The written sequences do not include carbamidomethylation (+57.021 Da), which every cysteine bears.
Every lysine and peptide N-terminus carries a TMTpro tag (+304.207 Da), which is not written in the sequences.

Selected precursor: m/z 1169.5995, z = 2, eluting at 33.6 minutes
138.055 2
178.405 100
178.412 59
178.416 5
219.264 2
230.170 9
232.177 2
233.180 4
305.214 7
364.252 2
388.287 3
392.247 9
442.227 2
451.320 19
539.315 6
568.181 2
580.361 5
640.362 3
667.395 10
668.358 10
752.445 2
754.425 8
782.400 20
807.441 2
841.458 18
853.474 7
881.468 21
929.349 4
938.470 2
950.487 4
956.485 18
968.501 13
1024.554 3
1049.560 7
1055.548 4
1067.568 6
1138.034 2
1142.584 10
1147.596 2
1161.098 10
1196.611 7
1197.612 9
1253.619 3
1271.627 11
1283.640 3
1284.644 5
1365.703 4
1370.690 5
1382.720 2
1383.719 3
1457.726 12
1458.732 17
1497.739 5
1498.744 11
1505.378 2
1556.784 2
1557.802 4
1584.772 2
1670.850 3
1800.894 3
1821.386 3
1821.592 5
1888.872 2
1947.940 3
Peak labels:
* 305.214 = whole tag
* 364.252 = a1
* 392.247 = b1
* 451.320 = y1
* 539.315 = b2
* 580.361 = y2
* 640.362 = a3
* 667.395 = y3
* 668.358 = b3
* 754.425 = y4
* 782.400 = b4
* 841.458 = y5
* 853.474 = a5
* 881.468 = b5
* 938.470 = y6-H2O
* 950.487 = b6-H2O
* 956.485 = y6
* 968.501 = b6
* 1049.560 = b7-H2O
* 1055.548 = y7
* 1067.568 = b7
* 1142.584 = y8
* 1196.611 = b8
* 1197.612 = b8 isotope
* 1253.619 = y9-H2O
* 1271.627 = y9
* 1283.640 = b9
* 1370.690 = y10
* 1382.720 = b10
* 1383.719 = b10 isotope
* 1457.726 = y11
* 1458.732 = y11 isotope
* 1497.739 = b11
* 1556.784 = y12
* 1584.772 = b12
* 1670.850 = y13
Interpretation: SFENVSVESVDSSSEK (secure, 99%)
PTMs: only the fixed ones
Calculated monoisotopic mass: 2337.1833 Da
Explained intensity: 54%
Bond coverage: 15 of 15
Species: Homo sapiens
Neutral mass: 2337.184 Da
Residues the ladder does not order: none

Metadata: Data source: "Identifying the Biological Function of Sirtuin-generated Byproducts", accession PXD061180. The origin of the sample is Homo sapiens. The sample was digested using trypsin. Spectra were acquired by HCD fragmentation; the instrument was Orbitrap Fusion Lumos.